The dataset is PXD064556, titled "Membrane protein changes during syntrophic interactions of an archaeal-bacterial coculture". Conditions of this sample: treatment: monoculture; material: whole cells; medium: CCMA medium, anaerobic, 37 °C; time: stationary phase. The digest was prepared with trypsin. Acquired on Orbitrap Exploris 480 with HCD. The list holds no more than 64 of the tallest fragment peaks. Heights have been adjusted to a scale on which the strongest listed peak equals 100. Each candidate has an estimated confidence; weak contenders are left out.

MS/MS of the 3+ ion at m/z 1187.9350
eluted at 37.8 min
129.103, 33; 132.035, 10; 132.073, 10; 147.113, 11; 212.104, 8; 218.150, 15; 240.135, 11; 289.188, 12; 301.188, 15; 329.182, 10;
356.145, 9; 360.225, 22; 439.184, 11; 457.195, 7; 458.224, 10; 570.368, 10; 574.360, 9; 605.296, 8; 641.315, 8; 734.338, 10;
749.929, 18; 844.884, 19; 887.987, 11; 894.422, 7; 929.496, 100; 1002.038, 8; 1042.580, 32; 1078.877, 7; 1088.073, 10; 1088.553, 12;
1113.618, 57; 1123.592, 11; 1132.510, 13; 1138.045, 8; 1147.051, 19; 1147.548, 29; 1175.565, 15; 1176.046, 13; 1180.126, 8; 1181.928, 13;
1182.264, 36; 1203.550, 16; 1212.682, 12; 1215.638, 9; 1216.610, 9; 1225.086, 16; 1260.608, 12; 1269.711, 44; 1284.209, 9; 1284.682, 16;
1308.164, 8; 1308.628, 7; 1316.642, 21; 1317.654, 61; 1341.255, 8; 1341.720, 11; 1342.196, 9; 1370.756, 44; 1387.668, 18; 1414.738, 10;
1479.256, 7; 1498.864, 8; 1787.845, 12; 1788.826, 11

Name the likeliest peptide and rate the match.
{"ATGVEFEFNHALAGDEVFEKTGVALPEETIAAAK": 0.99}

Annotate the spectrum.
y9 929.50 | y11 1113.62 | y13 1269.71 | y14 1370.76 | p-NH3+++ 1182.26 | y1-H2O 129.10 | y10 1042.58 | b21++ M+1 1147.55 | y4 360.23 | b12 1316.64 | b16++ 844.88 | b21++ 1147.05 | y15++ 749.93 | b13 1387.67 | b23++ 1225.09 | b11 1203.55 | b22++ 1175.57 | y2 218.15 | a4 301.19 | p-H2O+++ 1181.93 | b10 1132.51 | b24++ 1260.61 | y12 1212.68 | b17 1787.85 | y3 289.19 | y1 147.11 | y17++ 887.99 | y22++ 1123.59 | y27++ 1414.74 | b5 458.22 | b4 329.18 | b7 734.34 | y21++ 1088.07 | PEE internal 356.15 | y24++ 1215.64 | y6 574.36 | b6 605.30 | y23++ 1180.13 | y19++ 1002.04 | b3-H2O 212.10 | b25-H2O++ 1308.16 | y15 1498.86 | b21-H2O++ 1138.05 | PEETIA internal 641.32 | y28++ 1479.26 | PEET internal 457.20 | b17++ 894.42 | b25-NH3++ 1308.63

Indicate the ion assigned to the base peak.
What appears at m/z 929.496 is y9, namely the last 9 residues (PEETIAAAK), charge 1+.

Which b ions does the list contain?
b4, b5, b6, b7, b10, b11, b12, b13, b16, b17, b21, b22, b23 and b24.